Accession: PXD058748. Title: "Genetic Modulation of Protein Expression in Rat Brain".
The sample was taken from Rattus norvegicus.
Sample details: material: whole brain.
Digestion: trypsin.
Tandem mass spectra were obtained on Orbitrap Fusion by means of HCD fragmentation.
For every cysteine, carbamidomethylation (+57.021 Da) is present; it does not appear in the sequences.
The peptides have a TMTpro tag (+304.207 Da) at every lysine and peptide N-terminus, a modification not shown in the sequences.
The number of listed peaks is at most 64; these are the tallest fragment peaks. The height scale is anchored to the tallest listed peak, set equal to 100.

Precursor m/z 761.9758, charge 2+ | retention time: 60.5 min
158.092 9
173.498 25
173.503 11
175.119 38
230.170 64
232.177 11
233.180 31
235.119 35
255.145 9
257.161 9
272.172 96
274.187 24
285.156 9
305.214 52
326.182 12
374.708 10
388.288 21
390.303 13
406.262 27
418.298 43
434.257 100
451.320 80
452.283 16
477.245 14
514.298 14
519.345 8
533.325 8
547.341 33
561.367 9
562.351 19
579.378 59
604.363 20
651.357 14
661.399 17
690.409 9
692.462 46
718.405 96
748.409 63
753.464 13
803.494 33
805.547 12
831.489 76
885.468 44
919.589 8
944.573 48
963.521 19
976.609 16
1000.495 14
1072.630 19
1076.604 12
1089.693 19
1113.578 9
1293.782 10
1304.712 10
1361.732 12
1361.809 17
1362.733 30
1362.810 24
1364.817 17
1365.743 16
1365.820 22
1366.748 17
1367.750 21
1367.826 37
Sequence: ELGNIIQK
Probability correct: 99%
PTMs: only the fixed ones; Chemical formula: C56[13C]14H121N13[15N]4O19; Theoretical neutral mass: 1521.9376 Da; Error: -0.3 ppm; Bonds covered: 7 of 7; From protein: Methionine aminopeptidase (Metap1, D3ZE72); Neutral mass: 1521.937 Da; Residues the ladder does not order: none
Peak assignments: 434.257 [b1] | 718.405 [b4] | 451.320 [y1] | 831.489 [b5] | 579.378 [y2] | 305.214 [whole tag] | 944.573 [b6] | 692.462 [y3] | 803.494 [a5] | 547.341 [b2] | 406.262 [a1] | 604.363 [b3] | 1089.693 [y7] | 1072.630 [b7] | 562.351 [y2-NH3] | 976.609 [y6] | 753.464 [prec-NH3²⁺] | 805.547 [y4] | 690.409 [a4] | 561.367 [y2-H2O] | 285.156 [LGN internal] | 519.345 [a2] | 919.589 [y5]